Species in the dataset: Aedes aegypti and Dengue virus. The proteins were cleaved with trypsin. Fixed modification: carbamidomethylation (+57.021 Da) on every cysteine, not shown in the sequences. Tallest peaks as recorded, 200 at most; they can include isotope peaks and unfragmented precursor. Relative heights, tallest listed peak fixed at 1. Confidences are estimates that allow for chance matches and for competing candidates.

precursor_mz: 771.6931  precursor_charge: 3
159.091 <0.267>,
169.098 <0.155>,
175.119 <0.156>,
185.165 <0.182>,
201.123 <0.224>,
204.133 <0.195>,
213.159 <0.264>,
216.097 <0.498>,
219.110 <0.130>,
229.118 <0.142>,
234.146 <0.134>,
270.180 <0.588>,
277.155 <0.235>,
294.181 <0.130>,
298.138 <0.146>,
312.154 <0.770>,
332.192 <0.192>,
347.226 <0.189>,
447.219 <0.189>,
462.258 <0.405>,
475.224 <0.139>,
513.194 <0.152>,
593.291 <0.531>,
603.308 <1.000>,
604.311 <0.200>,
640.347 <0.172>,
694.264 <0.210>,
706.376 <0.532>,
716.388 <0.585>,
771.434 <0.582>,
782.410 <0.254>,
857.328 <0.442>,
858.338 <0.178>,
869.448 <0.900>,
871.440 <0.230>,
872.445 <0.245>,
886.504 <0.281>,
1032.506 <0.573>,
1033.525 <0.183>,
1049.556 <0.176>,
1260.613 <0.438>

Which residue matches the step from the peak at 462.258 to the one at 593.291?
A residue mass of 131.040, that of methionine (M), matches the observed gap of 131.033.

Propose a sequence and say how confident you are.
1. YSQAEDYPVDLYYLMDLSK (prob. 99%)

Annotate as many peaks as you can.
y2+ = 234.15; PVD internal = 312.15; y3+ = 347.23; y4+ = 462.26; y5+ = 593.29; b6+ = 694.26; y6+ = 706.38; b7+ = 857.33; b7+ M+1 = 858.34; y7+ = 869.45; y8+ = 1032.51; y10+ = 1260.61

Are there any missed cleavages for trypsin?
No.

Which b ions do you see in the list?
b6 and b7.

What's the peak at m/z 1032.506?
m/z 1032.506 is labelled y8+, which refers to the last 8 residues (YYLMDLSK), charge 1+.

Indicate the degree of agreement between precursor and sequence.
Using the theoretical m/z of 771.6926, one obtains an error of +0.7 ppm.